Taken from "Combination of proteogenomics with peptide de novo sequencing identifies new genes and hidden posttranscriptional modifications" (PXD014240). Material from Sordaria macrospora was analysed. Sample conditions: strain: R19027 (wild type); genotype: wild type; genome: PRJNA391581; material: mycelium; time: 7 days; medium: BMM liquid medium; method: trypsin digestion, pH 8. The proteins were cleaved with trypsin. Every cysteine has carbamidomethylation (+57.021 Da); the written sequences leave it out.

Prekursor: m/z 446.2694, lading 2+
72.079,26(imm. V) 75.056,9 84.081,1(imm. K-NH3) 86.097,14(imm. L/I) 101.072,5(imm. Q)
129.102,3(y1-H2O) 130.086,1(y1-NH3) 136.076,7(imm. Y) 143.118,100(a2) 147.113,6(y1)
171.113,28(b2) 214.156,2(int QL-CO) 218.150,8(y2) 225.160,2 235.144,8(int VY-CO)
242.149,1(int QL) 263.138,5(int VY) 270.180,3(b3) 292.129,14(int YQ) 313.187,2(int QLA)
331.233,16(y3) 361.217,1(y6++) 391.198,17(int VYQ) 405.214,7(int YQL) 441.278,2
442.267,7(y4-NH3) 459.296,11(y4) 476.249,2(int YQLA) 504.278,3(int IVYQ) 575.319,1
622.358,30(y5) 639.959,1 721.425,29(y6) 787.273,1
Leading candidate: GIVYQLAK [99%]
Modified residues: none; Molecular formula: C42H70N10O11; Theoretical neutral mass: 890.5226 Da; Precursor error: +1.9 ppm; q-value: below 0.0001; Source protein: Uncharacterized protein (SMACR_01511, A0A8S8ZJU7); Position in protein: 120-127; Organism: Sordaria macrospora; Neutral mass: 890.524 Da; Stretches of unproven order: G1-I2